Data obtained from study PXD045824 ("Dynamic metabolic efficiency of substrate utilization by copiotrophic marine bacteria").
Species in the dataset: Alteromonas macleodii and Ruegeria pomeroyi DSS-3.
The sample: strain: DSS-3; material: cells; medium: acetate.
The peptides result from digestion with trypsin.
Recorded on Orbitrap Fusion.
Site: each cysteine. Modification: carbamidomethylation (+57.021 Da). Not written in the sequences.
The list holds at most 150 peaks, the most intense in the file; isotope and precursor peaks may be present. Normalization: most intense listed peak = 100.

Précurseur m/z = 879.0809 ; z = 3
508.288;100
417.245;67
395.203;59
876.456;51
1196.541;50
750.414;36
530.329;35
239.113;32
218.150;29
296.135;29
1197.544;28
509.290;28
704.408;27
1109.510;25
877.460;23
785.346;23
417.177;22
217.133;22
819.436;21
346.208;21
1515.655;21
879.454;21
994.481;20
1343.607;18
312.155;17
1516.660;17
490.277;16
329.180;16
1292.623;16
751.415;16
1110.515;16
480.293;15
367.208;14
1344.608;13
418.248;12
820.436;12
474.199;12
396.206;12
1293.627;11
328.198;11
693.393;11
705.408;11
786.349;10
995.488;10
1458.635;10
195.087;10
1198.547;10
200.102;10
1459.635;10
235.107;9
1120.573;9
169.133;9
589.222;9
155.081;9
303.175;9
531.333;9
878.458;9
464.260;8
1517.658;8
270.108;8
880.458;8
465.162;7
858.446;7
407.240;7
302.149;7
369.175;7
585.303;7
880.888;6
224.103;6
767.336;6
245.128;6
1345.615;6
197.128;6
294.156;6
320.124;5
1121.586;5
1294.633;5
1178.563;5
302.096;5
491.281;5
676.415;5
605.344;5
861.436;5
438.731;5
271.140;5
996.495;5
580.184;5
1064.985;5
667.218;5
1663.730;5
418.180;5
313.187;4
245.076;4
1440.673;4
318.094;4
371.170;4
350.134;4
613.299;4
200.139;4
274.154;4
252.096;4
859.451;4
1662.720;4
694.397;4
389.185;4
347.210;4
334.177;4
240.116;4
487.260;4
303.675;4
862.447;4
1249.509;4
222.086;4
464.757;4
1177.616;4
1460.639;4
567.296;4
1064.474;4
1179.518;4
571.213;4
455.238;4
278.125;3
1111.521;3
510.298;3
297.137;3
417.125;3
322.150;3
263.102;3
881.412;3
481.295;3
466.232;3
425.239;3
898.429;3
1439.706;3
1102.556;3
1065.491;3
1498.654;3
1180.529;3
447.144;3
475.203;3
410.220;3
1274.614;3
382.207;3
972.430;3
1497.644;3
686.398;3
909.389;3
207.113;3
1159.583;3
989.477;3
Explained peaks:
mz,ion
218.150,y2 +AK
346.208,y3 +Q
417.245,y4 +A
530.329,y5 +I
693.393,y6 +Y
750.414,y7 +G
994.481,y9 +DE
1109.510,y10 +D
1196.541,y11 +S
1343.607,y12 +F
1458.635,y13 +D
1515.655,y14 +G
1662.720,y15 +F
1064.474,y20^2
239.113,b2 +TH
296.135,b3 +G
395.203,b4 +V
508.288,b5 +L
605.344,b6 +P
303.175,b6^2
704.408,b7 +V
819.436,b8 +D
410.220,b8^2
876.456,b9 +G
438.731,b9^2
487.260,b10^2 +P
1120.573,b11 +F
1292.623,b13 +GD
1439.706,b14 +F
200.139,y2-H2O
328.198,y3-H2O
329.180,y3-NH3
1179.518,y11-NH3
1497.644,y14-H2O
278.125,b3-H2O
490.277,b5-H2O
686.398,b7-H2O
858.446,b9-H2O
1102.556,b11-H2O
1159.583,b12-H2O
1274.614,b13-H2O
367.208,a4
480.293,a5
676.415,a7
155.081,internal-GP
169.133,internal-PV-CO
195.087,internal-HG
197.128,internal-PV
200.102,internal-AQ
207.113,internal-FS-CO
217.133,internal-PF-CO
235.107,internal-FS
245.076,internal-DE
245.128,internal-PF
263.102,internal-DF
270.108,internal-DGP
271.140,internal-AQA
294.156,internal-HGV
302.096,internal-DEG
302.149,internal-GPF
312.155,internal-PVD
313.187,internal-IAQ
318.094,internal-SDD
320.124,internal-FGD
334.177,internal-GYI
350.134,internal-DFS
369.175,internal-PVDG
407.240,internal-HGVL
417.125,internal-DDEG
417.177,internal-DGPF
425.239,internal-LPVD
465.162,internal-DFSD
466.232,internal-PVDGP
613.299,internal-PVDGPF
240.116,b2 isotope
297.137,b3 isotope
303.675,b6^2 isotope
347.210,y3 isotope
396.206,b4 isotope
418.180,internal-DGPF isotope
418.248,y4 isotope
481.295,a5 isotope
491.281,b5-H2O isotope
509.290,b5 isotope
510.298,b5 2nd isotope
531.333,y5 isotope
694.397,y6 isotope
705.408,b7 isotope
751.415,y7 isotope
820.436,b8 isotope
859.451,b9-H2O isotope
877.460,b9 isotope
878.458,b9 2nd isotope
995.488,y9 isotope
996.495,y9 2nd isotope
1064.985,y20^2 isotope
1065.491,y20^2 2nd isotope
1110.515,y10 isotope
1111.521,y10 2nd isotope
1180.529,y11-NH3 isotope
1197.544,y11 isotope
1198.547,y11 2nd isotope
1293.627,b13 isotope
1294.633,b13 2nd isotope
1344.608,y12 isotope
1345.615,y12 2nd isotope
1459.635,y13 isotope
1460.639,y13 2nd isotope
1498.654,y14-H2O isotope
1516.660,y14 isotope
1517.658,y14 2nd isotope
1663.730,y15 isotope
Proposed peptide: THGVLPVDGPFGDFSDDEGYIAQAK
P(correct): 0.99
Not ruled out: none found
Modified residues: none
Molecular formula: C118H171N29O40
Source protein: L-malyl-CoA/beta-methylmalyl-CoA lyase (mclA, Q5LMF5)
Organism: Ruegeria pomeroyi
Observed mass: 2634.221 Da
Stretches of unproven order: T1-H2, D17-E18, A24-K25